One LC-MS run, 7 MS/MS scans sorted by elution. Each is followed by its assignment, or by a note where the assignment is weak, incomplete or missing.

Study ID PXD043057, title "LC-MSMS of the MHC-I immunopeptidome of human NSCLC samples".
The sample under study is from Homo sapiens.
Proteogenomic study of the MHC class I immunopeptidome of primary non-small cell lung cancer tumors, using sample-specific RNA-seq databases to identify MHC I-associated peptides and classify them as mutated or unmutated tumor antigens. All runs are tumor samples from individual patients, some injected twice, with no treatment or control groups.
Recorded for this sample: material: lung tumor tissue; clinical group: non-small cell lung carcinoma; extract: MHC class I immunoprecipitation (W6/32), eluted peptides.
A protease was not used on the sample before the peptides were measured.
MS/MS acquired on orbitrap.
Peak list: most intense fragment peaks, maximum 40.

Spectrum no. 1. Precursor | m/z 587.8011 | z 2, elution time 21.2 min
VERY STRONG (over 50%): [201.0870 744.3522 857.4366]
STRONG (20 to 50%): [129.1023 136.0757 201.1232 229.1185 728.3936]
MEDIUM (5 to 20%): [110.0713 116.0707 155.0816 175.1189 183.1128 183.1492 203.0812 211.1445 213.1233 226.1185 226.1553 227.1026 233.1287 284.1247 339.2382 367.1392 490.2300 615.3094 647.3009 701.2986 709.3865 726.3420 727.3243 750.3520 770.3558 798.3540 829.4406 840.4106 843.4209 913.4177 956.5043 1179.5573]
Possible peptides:
- LPKSSSQEVEA - 0.85
- anything else - 0.15
Modified residues: none; Calculated mass: 1173.5877 Da; Precursor mass error: -0.1 ppm; Explained intensity: 51%; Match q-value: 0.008; Source protein: WD repeat-containing protein 75 (WDR75, Q8IWA0); Protein positions: 134-144; Taxon: Homo sapiens
Fragment matches:
b2: 211.1445
b3: 339.2382
b7: 728.3936
b8: 857.4366
b9: 956.5043
y2-H2O: 201.0870
b8-NH3: 840.4106
a2: 183.1492
a8: 829.4406
int EV-CO: 201.1232
int PK: 226.1553
int EV: 229.1185
int PKSSSQ: 615.3094

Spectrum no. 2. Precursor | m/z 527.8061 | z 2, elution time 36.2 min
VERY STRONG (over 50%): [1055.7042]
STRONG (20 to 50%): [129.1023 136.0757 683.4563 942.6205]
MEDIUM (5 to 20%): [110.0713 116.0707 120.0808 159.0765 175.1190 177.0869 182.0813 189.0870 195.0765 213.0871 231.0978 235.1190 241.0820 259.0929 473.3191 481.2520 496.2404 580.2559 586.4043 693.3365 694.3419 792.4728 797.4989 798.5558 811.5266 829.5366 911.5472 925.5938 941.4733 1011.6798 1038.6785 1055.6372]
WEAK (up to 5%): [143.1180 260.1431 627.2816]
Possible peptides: no peptide assigned

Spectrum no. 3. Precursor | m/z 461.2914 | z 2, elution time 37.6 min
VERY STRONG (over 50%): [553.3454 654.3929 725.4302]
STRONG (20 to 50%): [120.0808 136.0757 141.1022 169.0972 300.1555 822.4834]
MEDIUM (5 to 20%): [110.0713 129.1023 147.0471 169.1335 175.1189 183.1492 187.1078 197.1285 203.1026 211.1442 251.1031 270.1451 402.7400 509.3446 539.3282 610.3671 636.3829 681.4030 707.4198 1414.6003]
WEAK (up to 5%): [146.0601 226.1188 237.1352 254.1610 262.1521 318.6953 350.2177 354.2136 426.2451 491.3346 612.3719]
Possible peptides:
- LPVAKLPPS - 0.85
- anything else - 0.15
Modified residues: none; Calculated mass: 920.5695 Da; Precursor mass error: -1.4 ppm; Explained intensity: 10%; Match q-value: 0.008; Source protein: Phosphatidylinositol-binding clathrin assembly protein (PICALM, Q13492); Protein positions: 525-533; Taxon: Homo sapiens
Fragment matches:
y2: 203.1026
y3: 300.1555
y6: 612.3719
b2: 211.1442
b5: 509.3446
b5-H2O: 491.3346
a2: 183.1492

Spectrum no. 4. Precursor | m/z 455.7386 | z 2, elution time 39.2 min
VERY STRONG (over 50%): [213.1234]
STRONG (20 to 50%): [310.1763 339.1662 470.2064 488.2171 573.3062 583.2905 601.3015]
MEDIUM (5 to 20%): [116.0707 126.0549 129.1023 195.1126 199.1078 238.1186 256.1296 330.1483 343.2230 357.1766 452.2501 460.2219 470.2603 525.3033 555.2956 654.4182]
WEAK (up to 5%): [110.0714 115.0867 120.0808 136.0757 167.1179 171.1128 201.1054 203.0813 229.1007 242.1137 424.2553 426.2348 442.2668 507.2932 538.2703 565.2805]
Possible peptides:
- MPTGTIPPP - 0.98
Modified residues: none; Calculated mass: 909.4630 Da; Precursor mass error: -0.4 ppm; Explained intensity: 70%; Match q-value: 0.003; Source protein: Mucin-6 (MUC6, Q6W4X9); Taxon: Homo sapiens
Fragment matches:
y1: 116.0707
y2: 213.1234
y3: 310.1763
b2: 229.1007
b3: 330.1483
b5: 488.2171
b6: 601.3015
y2-H2O: 195.1126
b5-H2O: 470.2064
b6-H2O: 583.2905
a2: 201.1054
a5: 460.2219
a6: 573.3062
int PT-CO: 171.1128
int PT: 199.1078
int PTG-H2O: 238.1186
int PTG: 256.1296
int PTGT: 357.1766
int PTGTI: 470.2603

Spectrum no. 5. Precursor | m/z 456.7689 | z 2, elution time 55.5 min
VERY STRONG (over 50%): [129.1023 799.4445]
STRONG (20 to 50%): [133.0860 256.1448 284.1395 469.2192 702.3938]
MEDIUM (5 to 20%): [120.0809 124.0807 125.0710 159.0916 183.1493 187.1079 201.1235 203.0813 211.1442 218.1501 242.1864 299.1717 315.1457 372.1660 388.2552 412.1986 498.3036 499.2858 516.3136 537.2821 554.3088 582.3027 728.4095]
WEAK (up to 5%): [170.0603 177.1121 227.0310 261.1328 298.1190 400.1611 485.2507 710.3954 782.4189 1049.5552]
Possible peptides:
- LPWQGLKA - 0.99
Modified residues: none; Calculated mass: 911.5229 Da; Precursor mass error: +0.4 ppm; Explained intensity: 52%; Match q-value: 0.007
Fragment matches:
y2: 218.1501
y4: 388.2552
y5: 516.3136
y6: 702.3938
y7: 799.4445
b2: 211.1442
b5: 582.3027
y2-NH3: 201.1235
y5-NH3: 499.2858
y7-NH3: 782.4189
a2: 183.1493
a5: 554.3088
int QGL: 299.1717
int WQG: 372.1660
int PWQ: 412.1986
int PWQG: 469.2192
int WQGL: 485.2507
int PWQGLK: 710.3954
immonium W: 159.0916

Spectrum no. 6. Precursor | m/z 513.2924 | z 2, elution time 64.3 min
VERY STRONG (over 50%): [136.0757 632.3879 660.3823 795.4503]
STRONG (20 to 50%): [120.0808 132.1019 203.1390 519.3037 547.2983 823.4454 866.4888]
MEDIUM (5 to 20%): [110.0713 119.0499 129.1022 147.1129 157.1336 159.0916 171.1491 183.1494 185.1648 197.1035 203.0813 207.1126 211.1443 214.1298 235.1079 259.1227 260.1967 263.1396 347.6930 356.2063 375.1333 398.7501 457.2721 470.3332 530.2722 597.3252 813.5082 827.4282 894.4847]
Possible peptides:
- GRIGYIYAL - 0.90
Modified residues: none; Calculated mass: 1024.5706 Da; Precursor mass error: -0.3 ppm; Explained intensity: 70%; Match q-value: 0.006; Source protein: Glutathione S-transferase LANCL1 (LANCL1, O43813); Protein positions: 154-162; Taxon: Homo sapiens
Fragment matches:
y1: 132.1019
y2: 203.1390
b2: 214.1298
b5: 547.2983
b6: 660.3823
b7: 823.4454
b8: 894.4847
b2-NH3: 197.1035
b5-NH3: 530.2722
a5: 519.3037
a6: 632.3879
a7: 795.4503
a8: 866.4888
int YA-CO: 207.1126
int YA: 235.1079
immonium Y: 136.0757

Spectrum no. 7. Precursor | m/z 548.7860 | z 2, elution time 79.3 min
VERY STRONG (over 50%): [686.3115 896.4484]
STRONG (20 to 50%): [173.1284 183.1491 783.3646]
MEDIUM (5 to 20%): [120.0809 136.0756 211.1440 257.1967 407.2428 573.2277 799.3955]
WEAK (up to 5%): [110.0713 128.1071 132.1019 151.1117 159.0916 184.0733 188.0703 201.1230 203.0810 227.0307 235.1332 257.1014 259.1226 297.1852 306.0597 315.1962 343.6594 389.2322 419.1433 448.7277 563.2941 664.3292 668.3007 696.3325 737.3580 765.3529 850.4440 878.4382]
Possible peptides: unknown